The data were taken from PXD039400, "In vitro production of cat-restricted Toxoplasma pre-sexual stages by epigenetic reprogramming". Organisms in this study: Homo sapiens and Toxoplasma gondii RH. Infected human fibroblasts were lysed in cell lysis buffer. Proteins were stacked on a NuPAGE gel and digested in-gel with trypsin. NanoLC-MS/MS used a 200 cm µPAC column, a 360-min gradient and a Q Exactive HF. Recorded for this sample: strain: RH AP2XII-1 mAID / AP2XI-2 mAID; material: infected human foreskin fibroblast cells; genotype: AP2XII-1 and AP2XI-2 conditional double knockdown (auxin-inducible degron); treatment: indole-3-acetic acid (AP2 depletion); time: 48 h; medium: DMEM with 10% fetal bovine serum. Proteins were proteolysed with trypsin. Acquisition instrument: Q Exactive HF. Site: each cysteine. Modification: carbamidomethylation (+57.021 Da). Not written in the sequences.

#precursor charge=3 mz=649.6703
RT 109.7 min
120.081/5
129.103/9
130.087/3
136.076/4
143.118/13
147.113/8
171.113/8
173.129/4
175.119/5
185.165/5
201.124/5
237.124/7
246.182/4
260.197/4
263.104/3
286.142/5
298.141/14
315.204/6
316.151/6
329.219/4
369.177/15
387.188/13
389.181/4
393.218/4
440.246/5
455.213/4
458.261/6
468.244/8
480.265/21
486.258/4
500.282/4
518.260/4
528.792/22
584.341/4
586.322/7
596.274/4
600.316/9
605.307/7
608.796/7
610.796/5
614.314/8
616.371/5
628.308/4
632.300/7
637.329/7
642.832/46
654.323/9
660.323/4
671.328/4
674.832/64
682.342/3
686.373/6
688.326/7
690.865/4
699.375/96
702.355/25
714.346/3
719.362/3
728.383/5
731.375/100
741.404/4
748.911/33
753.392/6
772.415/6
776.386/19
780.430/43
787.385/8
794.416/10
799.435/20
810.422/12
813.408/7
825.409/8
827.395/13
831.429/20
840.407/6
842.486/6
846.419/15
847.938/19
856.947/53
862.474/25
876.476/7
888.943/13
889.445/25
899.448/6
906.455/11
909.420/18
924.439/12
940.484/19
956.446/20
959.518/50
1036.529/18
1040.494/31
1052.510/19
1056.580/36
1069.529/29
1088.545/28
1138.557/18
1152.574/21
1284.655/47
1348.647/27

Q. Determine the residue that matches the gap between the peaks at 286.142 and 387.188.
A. The difference is 101.046, which corresponds to threonine (T), residue mass 101.048.

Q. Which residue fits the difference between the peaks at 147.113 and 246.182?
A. The distance between the peaks is 99.069, which fits the residue mass of valine (V), 99.068.

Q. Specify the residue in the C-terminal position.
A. Lysine, symbol K.

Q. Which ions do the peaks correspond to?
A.
147.113: y(1)
246.182: y(2)
393.218: y(3)
518.260: y(8)^2
610.796: y(10)^2
1348.647: y(12)
674.832: y(12)^2
731.375: y(13)^2
831.429: y(15)^2
888.943: y(16)^2
171.113: b(2)
286.142: b(3)
387.188: b(4)
486.258: b(5)
129.103: y(1)-H2O
130.087: y(1)-NH3
329.219: y(3)-CH4SO
686.373: y(6)-CH4SO
889.445: y(7)-NH3
1088.545: y(9)-H2O
1284.655: y(12)-CH4SO
642.832: y(12)-CH4SO^2
699.375: y(13)-CH4SO^2
799.435: y(15)-CH4SO^2
856.947: y(16)-CH4SO^2
369.177: b(4)-H2O
468.244: b(5)-H2O
143.118: a(2)
458.261: a(5)
298.141: internal VDT-H2O
316.151: internal VDT

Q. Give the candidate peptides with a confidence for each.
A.
1) AVDTVLGANAERVEEM[+15.9949]VK	near certain

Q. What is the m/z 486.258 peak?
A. That's b(5) at m/z 486.258, in other words the first 5 residues (AVDTV), charge 1+.

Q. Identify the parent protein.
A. Thioredoxin (BN1205_013920, A0A0F7UN03, Toxoplasma gondii), residues 86 to 103.

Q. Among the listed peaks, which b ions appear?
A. b2, b3, b4 and b5.

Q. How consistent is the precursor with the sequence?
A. The error is +5.7 ppm relative to the theoretical m/z of 649.6666.